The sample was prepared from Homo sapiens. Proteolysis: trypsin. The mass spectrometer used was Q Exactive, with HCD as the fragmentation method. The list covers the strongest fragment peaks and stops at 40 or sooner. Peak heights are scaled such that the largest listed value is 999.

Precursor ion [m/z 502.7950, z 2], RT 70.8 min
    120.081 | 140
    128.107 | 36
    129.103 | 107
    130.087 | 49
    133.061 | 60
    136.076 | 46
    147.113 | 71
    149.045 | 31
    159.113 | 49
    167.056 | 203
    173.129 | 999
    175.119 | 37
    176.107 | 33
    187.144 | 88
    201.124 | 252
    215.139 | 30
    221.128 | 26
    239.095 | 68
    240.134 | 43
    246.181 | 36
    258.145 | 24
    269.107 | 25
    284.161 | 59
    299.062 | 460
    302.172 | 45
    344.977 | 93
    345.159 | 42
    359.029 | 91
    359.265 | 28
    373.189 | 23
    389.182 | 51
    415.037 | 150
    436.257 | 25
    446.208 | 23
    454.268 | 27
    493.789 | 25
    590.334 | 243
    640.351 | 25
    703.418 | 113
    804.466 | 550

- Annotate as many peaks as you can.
  147.11: y1; 246.18: y2; 359.27: y3; 590.33: y5; 703.42: y6; 804.47: y7; 201.12: b2; 302.17: b3; 129.10: y1-H2O; 130.09: y1-NH3; 284.16: b3-H2O; 454.27: b5-H2O; 173.13: a2; 493.79: precursor-H2O++; 187.14: internal TL-CO; 215.14: internal TL; 345.16: internal LGC(+71.04); 446.21: internal TLGC(+71.04)

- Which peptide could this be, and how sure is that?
  TVTLGC(+71.04)LVK
Match probability: 99%

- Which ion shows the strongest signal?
  The identity of the m/z 173.129 peak is a2: the first 2 residues (TV), charge 1+, minus CO.

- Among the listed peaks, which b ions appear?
  b2 and b3.

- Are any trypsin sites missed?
  None were missed.

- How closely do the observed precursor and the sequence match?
  The deviation from the calculated m/z of 502.7941 is +1.8 ppm.